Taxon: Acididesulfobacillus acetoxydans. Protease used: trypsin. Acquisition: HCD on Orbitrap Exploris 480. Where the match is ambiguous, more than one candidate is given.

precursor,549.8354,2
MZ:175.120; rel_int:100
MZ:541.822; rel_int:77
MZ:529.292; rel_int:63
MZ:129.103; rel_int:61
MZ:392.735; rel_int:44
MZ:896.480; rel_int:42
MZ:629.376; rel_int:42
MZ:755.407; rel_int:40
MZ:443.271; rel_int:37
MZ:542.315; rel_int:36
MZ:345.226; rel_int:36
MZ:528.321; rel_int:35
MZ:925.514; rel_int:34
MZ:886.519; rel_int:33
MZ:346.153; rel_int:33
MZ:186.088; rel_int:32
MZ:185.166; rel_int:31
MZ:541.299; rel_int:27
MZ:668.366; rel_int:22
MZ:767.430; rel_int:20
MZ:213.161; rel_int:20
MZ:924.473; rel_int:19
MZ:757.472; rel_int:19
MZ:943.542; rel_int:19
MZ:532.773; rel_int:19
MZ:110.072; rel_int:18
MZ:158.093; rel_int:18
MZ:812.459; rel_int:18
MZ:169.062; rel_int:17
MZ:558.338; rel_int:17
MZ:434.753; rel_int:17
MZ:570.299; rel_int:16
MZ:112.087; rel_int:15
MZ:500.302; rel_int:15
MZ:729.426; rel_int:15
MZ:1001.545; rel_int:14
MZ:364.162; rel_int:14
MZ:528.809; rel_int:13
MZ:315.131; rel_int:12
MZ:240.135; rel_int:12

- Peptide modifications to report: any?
  No, none.

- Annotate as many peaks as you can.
  m/z 175.12: y1 +R
m/z 558.34: y5
m/z 629.38: y6 +A
m/z 757.47: y7 +K
m/z 886.52: y8 +E
m/z 500.30: y9(2+) +L
m/z 213.16: b2 +VL
m/z 158.09: y1-NH3
m/z 434.75: y8-H2O(2+)
m/z 185.17: a2
m/z 112.09: imm(R-NH3)

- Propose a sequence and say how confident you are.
  VLEKALQAAR
Probability correct: 99%

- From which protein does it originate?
  DNA gyrase subunit B (gyrB, A0A8S0WL58), residues 412 to 421.

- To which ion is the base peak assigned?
  The peak at m/z 175.120 is y1: the last residue (R), charge 1+.

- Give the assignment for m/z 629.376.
  Assignment for m/z 629.376: y6, i.e. the last 6 residues (ALQAAR), charge 1+.

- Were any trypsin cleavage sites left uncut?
  1 in total, after K4.